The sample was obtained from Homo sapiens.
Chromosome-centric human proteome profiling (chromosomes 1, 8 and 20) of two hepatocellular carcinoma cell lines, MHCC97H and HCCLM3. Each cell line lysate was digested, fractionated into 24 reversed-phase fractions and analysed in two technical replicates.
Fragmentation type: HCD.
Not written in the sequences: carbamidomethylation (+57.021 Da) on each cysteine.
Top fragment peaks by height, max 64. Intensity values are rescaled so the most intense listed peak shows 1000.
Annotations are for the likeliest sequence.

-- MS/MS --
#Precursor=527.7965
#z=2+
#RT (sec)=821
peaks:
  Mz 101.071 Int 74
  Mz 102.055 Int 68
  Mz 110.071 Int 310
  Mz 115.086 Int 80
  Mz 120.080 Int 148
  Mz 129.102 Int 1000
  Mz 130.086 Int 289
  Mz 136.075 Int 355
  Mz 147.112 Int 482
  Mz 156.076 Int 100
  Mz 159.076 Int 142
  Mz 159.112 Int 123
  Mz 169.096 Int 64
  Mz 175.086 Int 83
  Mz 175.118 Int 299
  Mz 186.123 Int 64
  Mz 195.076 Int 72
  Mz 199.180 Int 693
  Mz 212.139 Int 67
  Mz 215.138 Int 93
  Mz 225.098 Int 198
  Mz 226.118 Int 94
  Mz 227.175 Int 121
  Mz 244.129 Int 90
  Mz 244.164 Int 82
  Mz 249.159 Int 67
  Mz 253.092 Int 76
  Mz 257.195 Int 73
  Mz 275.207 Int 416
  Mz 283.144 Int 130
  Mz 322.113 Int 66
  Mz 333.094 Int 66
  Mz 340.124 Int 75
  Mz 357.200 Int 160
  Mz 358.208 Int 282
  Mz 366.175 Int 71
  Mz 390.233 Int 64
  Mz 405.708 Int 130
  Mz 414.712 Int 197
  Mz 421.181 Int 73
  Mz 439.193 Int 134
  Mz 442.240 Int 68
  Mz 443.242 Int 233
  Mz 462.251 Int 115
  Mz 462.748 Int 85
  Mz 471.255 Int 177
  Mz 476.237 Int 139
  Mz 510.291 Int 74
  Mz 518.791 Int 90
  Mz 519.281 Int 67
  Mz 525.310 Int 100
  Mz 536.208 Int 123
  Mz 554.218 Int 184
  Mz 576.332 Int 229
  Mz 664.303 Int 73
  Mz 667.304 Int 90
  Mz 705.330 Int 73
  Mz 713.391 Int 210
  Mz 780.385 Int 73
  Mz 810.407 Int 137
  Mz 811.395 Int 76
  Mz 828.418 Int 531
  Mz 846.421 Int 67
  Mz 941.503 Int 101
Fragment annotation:
m/z 110.071: imm(H)
m/z 129.102: y1-H2O
m/z 130.086: y1-NH3
m/z 147.112: y1
m/z 199.180: a2
m/z 225.098: internal HS
m/z 227.175: b2
m/z 244.129: internal DK
m/z 253.092: internal N[+0.9840]H
m/z 257.195: y2-H2O
m/z 275.207: y2
m/z 322.113: internal N[+0.9840]HS-H2O
m/z 340.124: internal N[+0.9840]HS
m/z 357.200: y6^2
m/z 366.175: internal IN[+0.9840]H
m/z 390.233: y3
m/z 405.708: y7-H2O^2
m/z 414.712: y7^2
m/z 439.193: internal N[+0.9840]HSV
m/z 462.251: y8-H2O^2
m/z 471.255: y8^2
m/z 518.791: parent-H2O^2
m/z 519.281: parent-NH3^2
m/z 576.332: y5
m/z 713.391: y6
m/z 780.385: b7
m/z 810.407: y7-H2O
m/z 811.395: y7-NH3
m/z 828.418: y7
m/z 941.503: y8
Candidates, best first: {"IIN[+0.9840]HSVDKK": "50%", "ILN[+0.9840]HSVDKK": "50%"}
I/L variants: identical fragment masses.